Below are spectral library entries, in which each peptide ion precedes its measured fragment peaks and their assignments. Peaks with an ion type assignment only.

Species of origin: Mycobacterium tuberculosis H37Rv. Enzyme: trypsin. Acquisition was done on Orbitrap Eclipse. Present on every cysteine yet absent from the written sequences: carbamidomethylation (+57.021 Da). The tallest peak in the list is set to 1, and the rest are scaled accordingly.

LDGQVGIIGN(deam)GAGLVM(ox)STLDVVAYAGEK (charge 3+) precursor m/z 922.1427
<pre>
(129.102,0.17) y1-18
(136.075,0.16) imm. Y
(147.113,0.18) y1
(171.113,0.13) internal-GI
(186.087,0.14) internal-GQ
(201.124,0.15) a2
(229.118,0.27) b2
(235.075,0.15) internal-M(ox)S
(258.146,0.14) a3
(270.182,0.19) internal-VGI
(285.156,0.18) internal-GQV
(301.115,0.37) internal-DGQ
(333.178,0.46) y3
(385.211,0.23) internal-DVVA
(386.206,0.24) y4-18
(396.188,0.17) b4-18
(400.184,0.20) internal-DGQV
(404.215,0.76) y4
(414.199,0.41) b4
(485.271,0.13) a5
(513.268,0.28) b5
(542.294,0.16) a6
(552.279,0.18) b6-18
(553.267,0.24) b6-17
(567.279,0.75) y5
(570.291,0.48) b6
(638.321,1.00) y6
(655.377,0.21) a7
(665.362,0.21) b7-18
(666.350,0.24) b7-17
(683.372,0.59) b7
(737.384,0.77) y7
(796.457,0.31) b8
(836.454,0.46) y8
(853.479,0.15) b9
(951.479,0.91) y9
(1064.562,0.67) y10
(1153.583,0.33) b13
(1165.608,0.40) y11
(1252.642,0.62) y12
(1266.668,0.20) b14
(1335.680,0.28) y13-64
(1399.678,0.23) y13
</pre>
Conf.: 90%

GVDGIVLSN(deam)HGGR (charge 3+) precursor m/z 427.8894
<pre>
(110.071,0.06) imm. H
(129.102,1.00) a2
(143.118,0.14) internal-GI-28
(157.097,0.12) b2
(171.112,0.06) internal-GI
(173.128,0.09) internal-LS-28
(175.119,0.18) y1
(185.164,0.30) internal-IV-28
(201.123,0.08) internal-LS
(213.160,0.09) internal-IV
(213.613,0.06) y4^2+
(271.128,0.05) y5^2+
(272.125,0.07) b3
(286.140,0.26) internal-DGI
(289.162,0.14) y3
(314.644,0.13) y6^2+
(371.188,0.11) y7^2+
(420.724,0.06) y8^2+
(426.221,0.87) y4
(541.250,0.11) y5
(610.267,0.06) y6-18
(628.282,0.50) y6
(723.353,0.06) y7-18
(741.367,0.38) y7
(840.438,0.24) y8
</pre>
Conf.: 99%